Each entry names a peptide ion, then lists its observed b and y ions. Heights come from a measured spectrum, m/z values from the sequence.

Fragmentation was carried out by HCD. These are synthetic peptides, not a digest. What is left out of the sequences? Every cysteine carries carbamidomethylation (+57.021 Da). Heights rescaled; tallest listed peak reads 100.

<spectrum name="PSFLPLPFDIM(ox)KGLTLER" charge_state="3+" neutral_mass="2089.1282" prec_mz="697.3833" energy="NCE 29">
<peakList>
<p mz="175.119" intensity="15.5" annotation="y1"/>
<p mz="185.092" intensity="7.9" annotation="b2"/>
<p mz="304.162" intensity="2.3" annotation="y2"/>
<p mz="332.160" intensity="18.0" annotation="b3"/>
<p mz="408.751" intensity="2.5" annotation="y7++"/>
<p mz="417.246" intensity="10.0" annotation="y3"/>
<p mz="445.245" intensity="16.1" annotation="b4"/>
<p mz="482.268" intensity="6.1" annotation="y8++"/>
<p mz="518.293" intensity="6.8" annotation="y4"/>
<p mz="538.810" intensity="7.3" annotation="y9++"/>
<p mz="542.297" intensity="3.0" annotation="b5"/>
<p mz="596.324" intensity="6.2" annotation="y10++"/>
<p mz="631.377" intensity="4.2" annotation="y5"/>
<p mz="655.381" intensity="5.6" annotation="b6"/>
<p mz="669.858" intensity="5.6" annotation="y11++"/>
<p mz="688.399" intensity="28.4" annotation="y6"/>
<p mz="718.384" intensity="100.0" annotation="y12++"/>
<p mz="774.926" intensity="9.3" annotation="y13++"/>
<p mz="816.494" intensity="12.4" annotation="y7"/>
<p mz="823.453" intensity="54.7" annotation="y14++"/>
<p mz="879.995" intensity="5.0" annotation="y15++"/>
<p mz="899.503" intensity="4.0" annotation="b8"/>
<p mz="953.529" intensity="4.3" annotation="y16++"/>
<p mz="963.529" intensity="5.9" annotation="y8"/>
<p mz="997.045" intensity="6.1" annotation="y17++"/>
<p mz="1076.613" intensity="4.7" annotation="y9"/>
<p mz="1191.640" intensity="4.0" annotation="y10"/>
</peakList>
</spectrum>

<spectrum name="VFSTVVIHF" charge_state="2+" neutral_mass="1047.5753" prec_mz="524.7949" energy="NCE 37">
<peakList>
<p mz="166.086" intensity="14.8" annotation="y1"/>
<p mz="247.144" intensity="21.0" annotation="b2"/>
<p mz="303.145" intensity="100.0" annotation="y2"/>
<p mz="416.229" intensity="23.9" annotation="y3"/>
<p mz="515.298" intensity="9.4" annotation="y4"/>
<p mz="614.366" intensity="7.9" annotation="y5"/>
<p mz="715.414" intensity="4.5" annotation="y6"/>
<p mz="802.446" intensity="17.3" annotation="y7"/>
<p mz="949.514" intensity="5.8" annotation="y8"/>
</peakList>
</spectrum>

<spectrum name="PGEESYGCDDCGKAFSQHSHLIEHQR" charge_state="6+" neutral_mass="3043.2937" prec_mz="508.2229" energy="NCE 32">
<peakList>
<p mz="155.081" intensity="25.3" annotation="b2"/>
<p mz="175.119" intensity="18.6" annotation="y1"/>
<p mz="220.622" intensity="11.9" annotation="y3++"/>
<p mz="284.124" intensity="64.5" annotation="b3"/>
<p mz="303.178" intensity="18.7" annotation="y2"/>
<p mz="341.685" intensity="6.0" annotation="y5++"/>
<p mz="386.204" intensity="8.6" annotation="y9+++"/>
<p mz="398.227" intensity="7.0" annotation="y6++"/>
<p mz="413.167" intensity="45.0" annotation="b4"/>
<p mz="428.890" intensity="2.3" annotation="y10+++"/>
<p mz="440.236" intensity="38.5" annotation="y3"/>
<p mz="457.901" intensity="10.6" annotation="y11+++"/>
<p mz="466.757" intensity="19.3" annotation="y7++"/>
<p mz="500.199" intensity="100.0" annotation="b5"/>
<p mz="506.924" intensity="4.6" annotation="y12+++"/>
<p mz="510.273" intensity="23.8" annotation="y8++"/>
<p mz="530.603" intensity="9.3" annotation="y13+++"/>
<p mz="569.279" intensity="58.3" annotation="y4"/>
<p mz="573.301" intensity="5.2" annotation="y14+++"/>
<p mz="578.802" intensity="24.2" annotation="y9++"/>
<p mz="592.308" intensity="19.1" annotation="y15+++"/>
<p mz="642.831" intensity="3.3" annotation="y10++"/>
<p mz="645.652" intensity="35.1" annotation="y16+++"/>
<p mz="682.363" intensity="40.5" annotation="y5"/>
<p mz="683.994" intensity="29.2" annotation="y17+++"/>
<p mz="686.347" intensity="29.1" annotation="y11++"/>
<p mz="722.336" intensity="79.0" annotation="y18+++"/>
<p mz="759.882" intensity="22.9" annotation="y12++"/>
<p mz="775.680" intensity="3.7" annotation="y19+++"/>
<p mz="859.448" intensity="5.3" annotation="y14++"/>
<p mz="887.958" intensity="11.4" annotation="y15++"/>
<p mz="932.506" intensity="12.9" annotation="y7"/>
<p mz="1019.538" intensity="9.8" annotation="y8"/>
</peakList>
</spectrum>

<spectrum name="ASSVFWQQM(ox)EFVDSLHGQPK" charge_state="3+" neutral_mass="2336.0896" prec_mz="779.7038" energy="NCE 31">
<peakList>
<p mz="147.113" intensity="20.3" annotation="y1"/>
<p mz="159.076" intensity="25.4" annotation="b2"/>
<p mz="244.166" intensity="100.0" annotation="y2"/>
<p mz="246.108" intensity="21.2" annotation="b3"/>
<p mz="283.656" intensity="5.1" annotation="y5++"/>
<p mz="345.177" intensity="22.7" annotation="b4"/>
<p mz="372.224" intensity="10.0" annotation="y3"/>
<p mz="383.714" intensity="8.8" annotation="y7++"/>
<p mz="429.246" intensity="59.1" annotation="y4"/>
<p mz="441.227" intensity="7.0" annotation="y8++"/>
<p mz="490.762" intensity="7.7" annotation="y9++"/>
<p mz="492.245" intensity="13.4" annotation="b5"/>
<p mz="564.296" intensity="10.4" annotation="y10++"/>
<p mz="566.305" intensity="63.4" annotation="y5"/>
<p mz="628.817" intensity="10.2" annotation="y11++"/>
<p mz="678.325" intensity="9.1" annotation="b6"/>
<p mz="679.389" intensity="15.8" annotation="y6"/>
<p mz="702.335" intensity="10.3" annotation="y12++"/>
<p mz="766.421" intensity="54.4" annotation="y7"/>
<p mz="830.393" intensity="24.1" annotation="y14++"/>
<p mz="881.448" intensity="89.3" annotation="y8"/>
<p mz="923.433" intensity="36.7" annotation="y15++"/>
<p mz="980.516" intensity="54.5" annotation="y9"/>
<p mz="996.967" intensity="23.0" annotation="y16++"/>
<p mz="1046.501" intensity="6.0" annotation="y17++"/>
<p mz="1127.584" intensity="43.4" annotation="y10"/>
<p mz="1256.627" intensity="28.7" annotation="y11"/>
<p mz="1403.662" intensity="19.8" annotation="y12"/>
<p mz="1531.721" intensity="10.4" annotation="y13"/>
</peakList>
</spectrum>

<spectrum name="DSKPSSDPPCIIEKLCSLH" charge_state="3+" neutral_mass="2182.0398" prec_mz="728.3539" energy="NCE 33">
<peakList>
<p mz="156.077" intensity="100.0" annotation="y1"/>
<p mz="203.066" intensity="2.2" annotation="b2"/>
<p mz="269.161" intensity="6.5" annotation="y2"/>
<p mz="331.161" intensity="5.5" annotation="b3"/>
<p mz="356.193" intensity="5.6" annotation="y3"/>
<p mz="379.205" intensity="3.3" annotation="y6++"/>
<p mz="407.682" intensity="4.2" annotation="b8++"/>
<p mz="428.214" intensity="1.6" annotation="b4"/>
<p mz="443.726" intensity="1.2" annotation="y7++"/>
<p mz="500.268" intensity="2.7" annotation="y8++"/>
<p mz="515.246" intensity="4.2" annotation="b5"/>
<p mz="516.224" intensity="9.9" annotation="y4"/>
<p mz="536.224" intensity="1.6" annotation="b10++"/>
<p mz="556.810" intensity="1.1" annotation="y9++"/>
<p mz="592.766" intensity="1.2" annotation="b11++"/>
<p mz="629.308" intensity="9.9" annotation="y5"/>
<p mz="636.826" intensity="3.0" annotation="y10++"/>
<p mz="685.352" intensity="9.0" annotation="y11++"/>
<p mz="717.305" intensity="18.6" annotation="b7"/>
<p mz="733.878" intensity="73.8" annotation="y12++"/>
<p mz="757.403" intensity="8.3" annotation="y6"/>
<p mz="791.392" intensity="2.2" annotation="y13++"/>
<p mz="814.358" intensity="3.1" annotation="b8"/>
<p mz="878.424" intensity="2.7" annotation="y15++"/>
<p mz="886.445" intensity="9.3" annotation="y7"/>
<p mz="926.950" intensity="11.7" annotation="y16++"/>
<p mz="999.529" intensity="8.1" annotation="y8"/>
<p mz="1071.441" intensity="3.5" annotation="b10"/>
<p mz="1112.613" intensity="3.0" annotation="y9"/>
<p mz="1184.525" intensity="1.5" annotation="b11"/>
<p mz="1272.644" intensity="2.1" annotation="y10"/>
<p mz="1369.697" intensity="3.7" annotation="y11"/>
<p mz="1466.749" intensity="2.3" annotation="y12"/>
</peakList>
</spectrum>

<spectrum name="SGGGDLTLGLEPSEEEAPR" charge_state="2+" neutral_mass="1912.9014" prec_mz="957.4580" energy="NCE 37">
<peakList>
<p mz="145.061" intensity="3.6" annotation="b2"/>
<p mz="175.119" intensity="7.3" annotation="y1"/>
<p mz="202.082" intensity="3.1" annotation="b3"/>
<p mz="259.104" intensity="4.5" annotation="b4"/>
<p mz="272.172" intensity="15.1" annotation="y2"/>
<p mz="343.209" intensity="20.9" annotation="y3"/>
<p mz="374.131" intensity="26.4" annotation="b5"/>
<p mz="472.251" intensity="13.1" annotation="y4"/>
<p mz="487.215" intensity="5.8" annotation="b6"/>
<p mz="588.262" intensity="6.1" annotation="b7"/>
<p mz="601.294" intensity="13.0" annotation="y5"/>
<p mz="701.346" intensity="1.1" annotation="b8"/>
<p mz="730.337" intensity="3.2" annotation="y6"/>
<p mz="758.368" intensity="2.1" annotation="b9"/>
<p mz="817.369" intensity="3.8" annotation="y7"/>
<p mz="914.421" intensity="100.0" annotation="y8"/>
<p mz="1043.464" intensity="24.8" annotation="y9"/>
<p mz="1156.548" intensity="15.5" annotation="y10"/>
<p mz="1213.570" intensity="72.2" annotation="y11"/>
<p mz="1326.654" intensity="31.1" annotation="y12"/>
<p mz="1427.701" intensity="19.3" annotation="y13"/>
<p mz="1540.785" intensity="3.1" annotation="y14"/>
</peakList>
</spectrum>

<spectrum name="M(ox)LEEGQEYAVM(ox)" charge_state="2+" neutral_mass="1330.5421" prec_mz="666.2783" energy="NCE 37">
<peakList>
<p mz="166.053" intensity="100.0" annotation="y1"/>
<p mz="261.127" intensity="13.5" annotation="b2"/>
<p mz="265.122" intensity="26.9" annotation="y2"/>
<p mz="336.159" intensity="4.9" annotation="y3"/>
<p mz="390.169" intensity="12.5" annotation="b3"/>
<p mz="519.212" intensity="5.6" annotation="b4"/>
<p mz="704.292" intensity="4.7" annotation="b6"/>
<p mz="833.335" intensity="9.8" annotation="b7"/>
</peakList>
</spectrum>

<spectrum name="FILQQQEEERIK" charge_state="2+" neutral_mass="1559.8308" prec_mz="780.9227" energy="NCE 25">
<peakList>
<p mz="147.113" intensity="13.0" annotation="y1"/>
<p mz="260.197" intensity="5.5" annotation="y2"/>
<p mz="261.160" intensity="42.5" annotation="b2"/>
<p mz="374.244" intensity="10.1" annotation="b3"/>
<p mz="416.298" intensity="14.2" annotation="y3"/>
<p mz="502.302" intensity="11.6" annotation="b4"/>
<p mz="530.275" intensity="2.9" annotation="y8++"/>
<p mz="545.341" intensity="7.6" annotation="y4"/>
<p mz="594.304" intensity="24.4" annotation="y9++"/>
<p mz="630.361" intensity="7.1" annotation="b5"/>
<p mz="650.846" intensity="100.0" annotation="y10++"/>
<p mz="674.383" intensity="10.2" annotation="y5"/>
<p mz="707.388" intensity="13.6" annotation="y11++"/>
<p mz="707.870" intensity="11.4" annotation="b11++"/>
<p mz="758.420" intensity="3.0" annotation="b6"/>
<p mz="803.426" intensity="11.5" annotation="y6"/>
<p mz="887.462" intensity="3.3" annotation="b7"/>
<p mz="931.484" intensity="25.0" annotation="y7"/>
<p mz="1059.543" intensity="35.8" annotation="y8"/>
<p mz="1145.547" intensity="4.2" annotation="b9"/>
<p mz="1187.601" intensity="20.7" annotation="y9"/>
<p mz="1300.686" intensity="26.1" annotation="y10"/>
<p mz="1414.733" intensity="9.0" annotation="b11"/>
</peakList>
</spectrum>